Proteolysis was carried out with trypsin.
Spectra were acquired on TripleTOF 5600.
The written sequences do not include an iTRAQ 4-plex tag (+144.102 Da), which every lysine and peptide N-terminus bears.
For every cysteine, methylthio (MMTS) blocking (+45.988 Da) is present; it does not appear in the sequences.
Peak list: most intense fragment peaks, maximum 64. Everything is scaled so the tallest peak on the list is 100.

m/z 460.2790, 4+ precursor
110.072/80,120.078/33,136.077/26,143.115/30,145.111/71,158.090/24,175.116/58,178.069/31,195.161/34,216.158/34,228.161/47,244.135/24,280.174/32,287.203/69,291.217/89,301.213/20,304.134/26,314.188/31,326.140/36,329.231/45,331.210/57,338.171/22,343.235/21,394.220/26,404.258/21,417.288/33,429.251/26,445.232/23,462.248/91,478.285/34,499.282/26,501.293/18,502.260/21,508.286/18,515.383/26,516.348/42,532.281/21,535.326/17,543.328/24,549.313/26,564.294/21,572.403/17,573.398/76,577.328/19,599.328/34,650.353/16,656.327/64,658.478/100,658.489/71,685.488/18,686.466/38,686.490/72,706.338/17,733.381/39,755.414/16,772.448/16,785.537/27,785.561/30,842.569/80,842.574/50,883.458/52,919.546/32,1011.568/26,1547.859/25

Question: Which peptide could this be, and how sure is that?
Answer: KVGIVGLGGLGHMGVR
Reliability: secure, 99%

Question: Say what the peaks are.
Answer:
y(1): 175.12
y(3): 331.21
y(4): 462.25
y(6): 656.33
y(9): 883.46
b(3): 573.40
b(3) 2+: 287.20
b(4): 686.49
b(5): 785.54
b(6): 842.57
y(1)-NH3: 158.09
y(3)-NH3: 314.19
a(4): 658.49
imm(H): 110.07
intact tag: 145.11

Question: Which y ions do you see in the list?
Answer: y1, y3, y4, y6 and y9.

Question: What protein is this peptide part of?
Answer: NAD(P)-dependent alcohol dehydrogenase (DN052_02750, A0A2W1K7R5), residues 178 to 193.

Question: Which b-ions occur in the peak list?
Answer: b3, b4, b5 and b6.

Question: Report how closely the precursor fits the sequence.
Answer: Compared with the calculated m/z (460.2814), the error amounts to -5.2 ppm.